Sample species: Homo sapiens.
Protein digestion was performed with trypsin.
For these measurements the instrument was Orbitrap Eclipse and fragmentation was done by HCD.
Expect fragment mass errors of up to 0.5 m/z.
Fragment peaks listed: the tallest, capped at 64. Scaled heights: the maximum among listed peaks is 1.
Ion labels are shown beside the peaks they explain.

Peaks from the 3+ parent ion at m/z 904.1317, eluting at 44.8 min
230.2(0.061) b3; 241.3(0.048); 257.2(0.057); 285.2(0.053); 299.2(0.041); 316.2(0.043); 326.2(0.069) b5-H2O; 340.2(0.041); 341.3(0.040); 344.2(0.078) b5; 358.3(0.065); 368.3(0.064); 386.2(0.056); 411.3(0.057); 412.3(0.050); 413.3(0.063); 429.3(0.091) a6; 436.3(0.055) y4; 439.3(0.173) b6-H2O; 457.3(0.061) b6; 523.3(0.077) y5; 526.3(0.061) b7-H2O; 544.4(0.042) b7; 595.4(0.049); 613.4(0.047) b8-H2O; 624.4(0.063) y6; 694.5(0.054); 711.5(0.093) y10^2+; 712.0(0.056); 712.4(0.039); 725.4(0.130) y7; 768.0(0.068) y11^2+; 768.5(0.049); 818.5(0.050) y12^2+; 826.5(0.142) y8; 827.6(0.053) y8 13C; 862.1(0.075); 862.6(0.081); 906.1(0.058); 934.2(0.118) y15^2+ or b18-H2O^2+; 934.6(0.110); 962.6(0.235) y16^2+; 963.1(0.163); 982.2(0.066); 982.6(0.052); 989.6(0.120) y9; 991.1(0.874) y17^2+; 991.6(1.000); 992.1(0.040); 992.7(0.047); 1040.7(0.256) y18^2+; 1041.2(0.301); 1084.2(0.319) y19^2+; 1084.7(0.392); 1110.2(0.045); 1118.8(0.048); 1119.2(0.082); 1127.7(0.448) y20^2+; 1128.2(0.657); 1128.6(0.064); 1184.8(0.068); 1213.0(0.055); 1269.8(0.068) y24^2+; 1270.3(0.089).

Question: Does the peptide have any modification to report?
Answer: Yes. To be listed: a TMTpro tag on K17.

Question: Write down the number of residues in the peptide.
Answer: Length: 26 residues.

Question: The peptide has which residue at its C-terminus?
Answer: R, that is, arginine.

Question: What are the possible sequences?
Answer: ATGGGLSSVGGGSSTIK(tmtpro)YTTTSSSSR
Probability: 99%